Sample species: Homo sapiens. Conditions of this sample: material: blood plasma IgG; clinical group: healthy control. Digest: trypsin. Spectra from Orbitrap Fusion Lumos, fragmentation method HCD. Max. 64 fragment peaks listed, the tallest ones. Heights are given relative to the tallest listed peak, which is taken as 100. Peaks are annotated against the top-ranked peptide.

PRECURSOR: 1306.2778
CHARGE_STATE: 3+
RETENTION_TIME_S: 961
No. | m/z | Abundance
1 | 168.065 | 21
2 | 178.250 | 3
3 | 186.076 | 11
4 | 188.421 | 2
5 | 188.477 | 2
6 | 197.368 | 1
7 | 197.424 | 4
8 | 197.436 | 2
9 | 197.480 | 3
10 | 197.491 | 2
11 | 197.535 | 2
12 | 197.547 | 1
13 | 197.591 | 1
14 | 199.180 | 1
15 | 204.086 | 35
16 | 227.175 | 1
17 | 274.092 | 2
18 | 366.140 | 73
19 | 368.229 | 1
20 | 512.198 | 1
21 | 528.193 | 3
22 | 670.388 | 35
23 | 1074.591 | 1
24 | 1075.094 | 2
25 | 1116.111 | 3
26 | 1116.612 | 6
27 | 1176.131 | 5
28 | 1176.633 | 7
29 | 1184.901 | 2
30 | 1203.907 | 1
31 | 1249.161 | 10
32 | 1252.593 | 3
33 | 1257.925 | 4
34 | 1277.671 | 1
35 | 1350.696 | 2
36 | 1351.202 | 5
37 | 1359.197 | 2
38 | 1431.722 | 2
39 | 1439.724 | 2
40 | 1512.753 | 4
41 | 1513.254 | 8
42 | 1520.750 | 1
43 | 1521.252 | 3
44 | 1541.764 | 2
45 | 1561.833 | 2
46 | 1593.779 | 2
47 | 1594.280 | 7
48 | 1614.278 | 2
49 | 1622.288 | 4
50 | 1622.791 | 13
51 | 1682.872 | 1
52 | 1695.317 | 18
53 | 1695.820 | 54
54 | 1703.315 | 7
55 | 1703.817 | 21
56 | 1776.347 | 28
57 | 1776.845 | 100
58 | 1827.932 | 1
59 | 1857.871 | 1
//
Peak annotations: none made
Candidates, best first: no peptide assigned